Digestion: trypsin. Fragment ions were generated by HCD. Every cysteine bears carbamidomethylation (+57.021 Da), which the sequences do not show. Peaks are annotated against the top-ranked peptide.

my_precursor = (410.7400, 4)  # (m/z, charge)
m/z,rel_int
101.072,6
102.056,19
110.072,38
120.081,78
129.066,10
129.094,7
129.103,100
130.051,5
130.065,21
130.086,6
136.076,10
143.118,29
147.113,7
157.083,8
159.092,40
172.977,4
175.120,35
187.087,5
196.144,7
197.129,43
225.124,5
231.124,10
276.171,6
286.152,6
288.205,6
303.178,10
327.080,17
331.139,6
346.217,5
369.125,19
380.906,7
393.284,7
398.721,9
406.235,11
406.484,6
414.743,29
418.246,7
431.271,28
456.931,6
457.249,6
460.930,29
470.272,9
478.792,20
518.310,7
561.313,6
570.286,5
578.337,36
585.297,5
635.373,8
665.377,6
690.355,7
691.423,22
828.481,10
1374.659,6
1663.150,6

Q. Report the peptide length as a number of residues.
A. Length: 13 residues.

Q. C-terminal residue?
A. Arginine, i.e. R.

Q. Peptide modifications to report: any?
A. No, none to report.

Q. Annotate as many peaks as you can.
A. 175.120 y1 | 303.178 y2 | 431.271 y3 | 578.337 y4 | 691.423 y5 | 346.217 y5(2+) | 828.481 y6 | 414.743 y6(2+) | 478.792 y7(2+) | 380.906 y9(3+) | 635.373 y10(2+) | 286.152 y2-NH3 | 561.313 y4-NH3 | 470.272 y7-NH3(2+) | 225.124 b2-NH3 | 101.072 a1 | 406.235 precursor-H2O(4+) | 406.484 precursor-NH3(4+) | 276.171 int FK | 102.056 imm E | 110.072 imm H | 120.081 imm F

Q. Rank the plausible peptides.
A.
  QLEEALKHLFKQR [very likely, 90%]

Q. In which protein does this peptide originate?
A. Guanosine-3',5'-bis(diphosphate) 3'-pyrophosphohydrolase MESH1 (HDDC3, Q8N4P3), residues 163 to 175.

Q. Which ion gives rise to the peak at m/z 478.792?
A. At m/z 478.792 the ion is y7(2+), which denotes the last 7 residues (KHLFKQR), charge 2+.

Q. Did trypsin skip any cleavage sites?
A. The number of missed sites is 2: after K7 and K11.